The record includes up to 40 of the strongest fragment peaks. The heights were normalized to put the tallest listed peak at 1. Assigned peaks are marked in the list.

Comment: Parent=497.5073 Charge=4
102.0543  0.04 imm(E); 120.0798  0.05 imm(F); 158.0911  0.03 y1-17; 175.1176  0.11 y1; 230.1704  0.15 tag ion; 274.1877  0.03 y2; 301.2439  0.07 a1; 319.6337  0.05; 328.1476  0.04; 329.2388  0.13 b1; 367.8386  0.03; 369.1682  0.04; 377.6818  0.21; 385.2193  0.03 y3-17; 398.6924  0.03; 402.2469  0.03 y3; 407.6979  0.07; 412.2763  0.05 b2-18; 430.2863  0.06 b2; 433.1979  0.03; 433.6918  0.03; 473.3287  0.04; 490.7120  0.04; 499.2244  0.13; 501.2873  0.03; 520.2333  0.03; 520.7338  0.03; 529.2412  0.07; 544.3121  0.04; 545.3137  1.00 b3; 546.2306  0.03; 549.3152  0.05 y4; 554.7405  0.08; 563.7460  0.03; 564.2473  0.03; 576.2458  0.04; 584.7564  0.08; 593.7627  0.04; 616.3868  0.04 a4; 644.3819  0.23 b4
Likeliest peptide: (tmt)-VTDVIEGTEVQFQVR with a calcium ion in place of two protons (+37.947 Da); the site is not settled
Confidence: 90%
Competing matches: none close
Taxon: Mus musculus | Observed mass: 1986.000 Da

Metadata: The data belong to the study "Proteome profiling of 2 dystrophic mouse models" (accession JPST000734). The sample derives from Mus musculus. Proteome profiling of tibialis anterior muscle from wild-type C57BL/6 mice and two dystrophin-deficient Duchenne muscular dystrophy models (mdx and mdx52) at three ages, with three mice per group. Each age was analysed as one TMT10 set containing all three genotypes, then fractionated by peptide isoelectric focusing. Experimental condition: strain: C57BL/6 background; material: tibialis anterior muscle; health: mixed: healthy and Duchenne muscular dystrophy models; time: 16 weeks of age; multiplexed genotypes: wild type, mdx, mdx52 (3 mice each); fraction: IEF fraction 25. Protease for the digest: trypsin. Spectra were acquired by HCD fragmentation; the instrument was Q Exactive.